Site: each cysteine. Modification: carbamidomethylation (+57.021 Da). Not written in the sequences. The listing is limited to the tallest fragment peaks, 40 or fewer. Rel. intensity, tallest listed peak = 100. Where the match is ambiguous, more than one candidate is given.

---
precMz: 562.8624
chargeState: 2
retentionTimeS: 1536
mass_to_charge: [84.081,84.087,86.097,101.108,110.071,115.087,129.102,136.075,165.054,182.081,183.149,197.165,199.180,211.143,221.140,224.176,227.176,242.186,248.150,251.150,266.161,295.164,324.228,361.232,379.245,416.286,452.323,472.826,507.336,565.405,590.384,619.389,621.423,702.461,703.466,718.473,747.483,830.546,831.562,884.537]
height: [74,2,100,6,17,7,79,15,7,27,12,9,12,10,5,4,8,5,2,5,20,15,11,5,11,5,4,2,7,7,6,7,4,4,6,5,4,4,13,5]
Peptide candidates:
#1 KIHKPILLY - very strong
PTMs: none; Cleavages seen: 5 of 8; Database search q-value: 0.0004; Protein match: Venom protein (A0A646QCB0); Protein positions: 63-71; Observed mass: 1123.710 Da; Order not shown by the fragments: K1-I2, P5-L7
Peak labels:
- 182.081: y1
- 295.164: y2
- 242.186: b2
- 379.245: b3
- 507.336: b4
- 830.546: b7
- 224.176: b2-H2O
- 361.232: b3-H2O
- 101.108: a1
- 324.228: int. PIL
- 452.323: int. KPIL
- 84.081: immonium K-NH3
- 86.097: immonium L/I
- 110.071: immonium H
- 136.075: immonium Y

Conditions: The sample material stems from Hemiscolopendra marginata. Conditions of this sample: material: whole venom; treatment: spiked with E. coli protein standards. Protease used: trypsin. Instrument used: Q Exactive.